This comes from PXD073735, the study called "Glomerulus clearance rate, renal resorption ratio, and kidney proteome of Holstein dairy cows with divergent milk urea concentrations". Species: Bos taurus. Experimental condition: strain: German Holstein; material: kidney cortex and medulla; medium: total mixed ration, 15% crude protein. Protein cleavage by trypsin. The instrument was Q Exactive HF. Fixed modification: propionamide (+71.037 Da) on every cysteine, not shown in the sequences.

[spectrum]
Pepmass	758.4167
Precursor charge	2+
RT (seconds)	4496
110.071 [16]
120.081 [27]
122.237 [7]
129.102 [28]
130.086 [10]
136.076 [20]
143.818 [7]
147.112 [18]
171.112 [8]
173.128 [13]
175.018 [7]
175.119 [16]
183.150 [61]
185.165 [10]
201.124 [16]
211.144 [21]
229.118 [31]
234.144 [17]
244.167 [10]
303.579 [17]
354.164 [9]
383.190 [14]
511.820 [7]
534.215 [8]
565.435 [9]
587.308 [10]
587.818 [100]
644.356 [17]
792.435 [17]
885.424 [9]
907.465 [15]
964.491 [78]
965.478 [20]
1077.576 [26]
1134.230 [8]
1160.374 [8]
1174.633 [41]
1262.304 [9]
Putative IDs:
* LDLPIGDSASSLLSK 99%
PTMs: none
Molecular formula: C66H114N16O24
Calculated monoisotopic mass: 1514.8192 Da
Explained intensity: 68%
Protein's organism: Bos taurus
Measured neutral mass: 1514.819 Da
Residues the ladder does not order: L1-D2, S8-L13
Annotation: y1 at 147.112, y2 at 234.144, y8 at 792.435, y9 at 907.465, y10 at 964.491, y11 at 1077.576, y12 at 1174.633, y12++ at 587.818, y13++ at 644.356, b2 at 229.118, y1-H2O at 129.102, y1-NH3 at 130.086, a2 at 201.124, int(IG) at 171.112, int(LP-CO) at 183.150, int(LP) at 211.144, int(PIGD) at 383.190